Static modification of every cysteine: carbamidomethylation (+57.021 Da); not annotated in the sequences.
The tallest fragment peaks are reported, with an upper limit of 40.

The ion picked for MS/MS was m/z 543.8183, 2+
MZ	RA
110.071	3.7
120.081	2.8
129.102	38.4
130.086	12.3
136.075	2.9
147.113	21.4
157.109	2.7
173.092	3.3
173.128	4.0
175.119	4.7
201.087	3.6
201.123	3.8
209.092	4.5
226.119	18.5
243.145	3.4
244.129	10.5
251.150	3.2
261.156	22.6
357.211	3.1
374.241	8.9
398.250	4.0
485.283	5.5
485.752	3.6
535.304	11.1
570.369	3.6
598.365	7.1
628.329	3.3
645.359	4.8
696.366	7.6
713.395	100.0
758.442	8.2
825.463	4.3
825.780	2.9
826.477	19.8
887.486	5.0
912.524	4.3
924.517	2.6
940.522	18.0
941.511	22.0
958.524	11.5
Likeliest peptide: RQLSLDINK
Conf.: very high, 99%
Formula: C46H83N15O15
Theoretical neutral mass: 1085.6193 Da
Backbone bonds with an ion: 6 of 8
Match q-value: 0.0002
Measured neutral mass: 1085.622 Da
Matched peaks: [(147.113, "y(1)"), (261.156, "y(2)"), (374.241, "y(3)"), (398.250, "b(3)"), (485.283, "b(4)"), (243.145, "b(4)(2+)"), (598.365, "b(5)"), (713.395, "b(6)"), (826.477, "b(7)"), (940.522, "b(8)"), (129.102, "y(1)-H2O"), (130.086, "y(1)-NH3"), (244.129, "y(2)-NH3"), (357.211, "y(3)-NH3"), (696.366, "b(6)-NH3"), (570.369, "a(5)"), (912.524, "a(8)"), (535.304, "p-NH3(2+)"), (173.128, "int. LS-CO"), (201.123, "int. LS")]

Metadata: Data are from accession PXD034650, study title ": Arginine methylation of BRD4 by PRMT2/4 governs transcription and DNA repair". The sample was taken from Homo sapiens. Myc-BRD4 immunoprecipitated from transfected HEK293T, SDS-PAGE band excised, in-gel trypsin digestion; nanoLC C18 (50 cm) 180 min gradient on Orbitrap Fusion Lumos, DDA with alternating HCD/ETD. Experimental condition: strain: HEK293T; material: Myc-BRD4 immunoprecipitate gel band; genotype: overexpression of Myc-BRD4. Digestion was done with trypsin. Note that the data were acquired on Orbitrap Fusion Lumos with HCD fragmentation.